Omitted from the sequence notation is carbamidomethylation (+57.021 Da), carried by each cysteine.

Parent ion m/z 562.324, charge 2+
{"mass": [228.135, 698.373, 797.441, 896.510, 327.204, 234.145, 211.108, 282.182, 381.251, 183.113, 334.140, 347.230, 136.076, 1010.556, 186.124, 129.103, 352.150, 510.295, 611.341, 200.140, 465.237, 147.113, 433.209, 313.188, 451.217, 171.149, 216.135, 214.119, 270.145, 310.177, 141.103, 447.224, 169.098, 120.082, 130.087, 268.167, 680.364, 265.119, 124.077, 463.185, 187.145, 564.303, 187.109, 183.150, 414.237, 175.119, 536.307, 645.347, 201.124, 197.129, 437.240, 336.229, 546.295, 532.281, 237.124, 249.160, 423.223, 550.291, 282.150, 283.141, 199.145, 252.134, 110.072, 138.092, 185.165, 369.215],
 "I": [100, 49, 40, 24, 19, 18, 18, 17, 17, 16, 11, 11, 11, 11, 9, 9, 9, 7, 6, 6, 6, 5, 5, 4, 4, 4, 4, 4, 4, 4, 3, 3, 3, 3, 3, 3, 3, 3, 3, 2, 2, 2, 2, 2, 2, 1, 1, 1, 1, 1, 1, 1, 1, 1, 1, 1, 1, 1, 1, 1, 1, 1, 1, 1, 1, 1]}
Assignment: INVVSTYISK
How sure: very high
PTMs: none
Theoretical neutral mass: 1122.6285 Da
Explained intensity: 82%
Observed mass: 1122.633 Da
Ion assignments:
y1-H2O: 129.103
y1-NH3: 130.087
imm. Y: 136.076
y1: 147.113
int(VS-H2O): 169.098
int(VV-CO): 171.149
int(IS-H2O): 183.113
int(NV-CO): 186.124
int(VS): 187.109
int(VV): 199.145
a2: 200.140
int(IS): 201.124
b2-NH3: 211.108
int(NV): 214.119
y2-H2O: 216.135
b2: 228.135
y2: 234.145
int(TY-CO): 237.124
int(TY): 265.119
b3-NH3: 310.177
int(NVV): 313.188
b3: 327.204
int(STY-H2O): 334.140
y3: 347.230
int(STY): 352.150
int(VSTY): 451.217
int(STYI): 465.237
y4: 510.295
y5: 611.341
y6-H2O: 680.364
y6: 698.373
y7: 797.441
y8: 896.510
y9: 1010.556

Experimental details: The sample was sourced from Homo sapiens. Which fragmentation method? HCD.